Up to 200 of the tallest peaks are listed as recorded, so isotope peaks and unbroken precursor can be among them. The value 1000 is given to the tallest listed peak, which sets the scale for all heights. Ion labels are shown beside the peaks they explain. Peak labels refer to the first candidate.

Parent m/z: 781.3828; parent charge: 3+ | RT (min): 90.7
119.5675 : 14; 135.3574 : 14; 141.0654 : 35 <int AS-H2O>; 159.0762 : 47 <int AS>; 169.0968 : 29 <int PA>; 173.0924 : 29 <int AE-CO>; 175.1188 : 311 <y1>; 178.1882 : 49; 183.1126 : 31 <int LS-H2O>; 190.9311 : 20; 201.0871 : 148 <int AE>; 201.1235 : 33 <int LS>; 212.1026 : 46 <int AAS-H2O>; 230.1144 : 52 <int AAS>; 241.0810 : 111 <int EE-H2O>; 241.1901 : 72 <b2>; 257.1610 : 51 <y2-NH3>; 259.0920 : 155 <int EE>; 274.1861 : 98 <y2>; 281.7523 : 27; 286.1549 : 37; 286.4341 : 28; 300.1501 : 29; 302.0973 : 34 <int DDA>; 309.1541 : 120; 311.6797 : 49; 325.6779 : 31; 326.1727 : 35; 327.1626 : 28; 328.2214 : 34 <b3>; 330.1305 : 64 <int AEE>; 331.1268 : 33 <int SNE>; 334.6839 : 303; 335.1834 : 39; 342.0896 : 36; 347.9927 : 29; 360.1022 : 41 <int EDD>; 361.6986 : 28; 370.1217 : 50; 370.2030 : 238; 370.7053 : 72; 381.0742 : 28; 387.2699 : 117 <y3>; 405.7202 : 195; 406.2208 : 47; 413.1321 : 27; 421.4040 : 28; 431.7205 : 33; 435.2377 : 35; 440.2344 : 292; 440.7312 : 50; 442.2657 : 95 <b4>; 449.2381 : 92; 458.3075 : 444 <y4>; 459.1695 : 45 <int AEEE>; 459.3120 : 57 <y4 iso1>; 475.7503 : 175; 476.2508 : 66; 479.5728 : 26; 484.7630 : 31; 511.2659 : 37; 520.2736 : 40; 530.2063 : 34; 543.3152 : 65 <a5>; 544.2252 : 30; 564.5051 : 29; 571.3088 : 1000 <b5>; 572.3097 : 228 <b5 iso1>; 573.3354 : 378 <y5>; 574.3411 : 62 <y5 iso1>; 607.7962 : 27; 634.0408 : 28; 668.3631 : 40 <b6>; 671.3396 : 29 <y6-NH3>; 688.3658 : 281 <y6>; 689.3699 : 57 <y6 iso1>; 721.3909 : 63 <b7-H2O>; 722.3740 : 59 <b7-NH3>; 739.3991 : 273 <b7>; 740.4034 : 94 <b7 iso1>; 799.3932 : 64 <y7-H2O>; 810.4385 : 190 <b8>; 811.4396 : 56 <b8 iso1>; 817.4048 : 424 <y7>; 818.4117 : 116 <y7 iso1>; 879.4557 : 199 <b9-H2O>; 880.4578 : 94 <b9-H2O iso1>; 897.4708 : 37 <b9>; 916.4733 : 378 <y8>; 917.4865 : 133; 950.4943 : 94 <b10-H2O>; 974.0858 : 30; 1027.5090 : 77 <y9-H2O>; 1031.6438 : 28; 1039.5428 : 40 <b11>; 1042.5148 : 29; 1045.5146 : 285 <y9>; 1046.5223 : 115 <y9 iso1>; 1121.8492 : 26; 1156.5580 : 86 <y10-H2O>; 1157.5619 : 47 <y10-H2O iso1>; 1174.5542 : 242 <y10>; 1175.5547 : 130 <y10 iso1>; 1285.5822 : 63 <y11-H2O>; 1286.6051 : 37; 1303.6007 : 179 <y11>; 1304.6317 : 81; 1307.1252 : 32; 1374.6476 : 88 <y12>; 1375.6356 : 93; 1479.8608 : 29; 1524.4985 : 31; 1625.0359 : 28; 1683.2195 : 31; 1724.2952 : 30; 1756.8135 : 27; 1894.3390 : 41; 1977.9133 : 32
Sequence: [Dimethyl]-VLSNEPAASAAEEEVEDDALVR
Chance of being right: 90%
Mods: dimethylation on the N-terminus; Molecular formula: C98H160N26O40; Mass error: -0.8 ppm; Matched intensity: 70%; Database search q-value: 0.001; From protein: Tubulin-specific chaperone D (Tbcd, Q8BYA0); Measured neutral mass: 2341.127 Da; Order not shown by the fragments: V1-L2

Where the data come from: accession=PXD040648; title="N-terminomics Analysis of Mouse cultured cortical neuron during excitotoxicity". The sample derives from Mus musculus. Conditions of this sample: strain: C57BL/6; material: primary cortical neurons (embryonic, 7 days in vitro); medium: neurobasal medium with B27; extract: N-terminal peptide enrichment (TAILS); fraction: fraction 1. The protein sample was treated with trypsin for digestion. Recorded with HCD fragmentation (instrument: LTQ Orbitrap).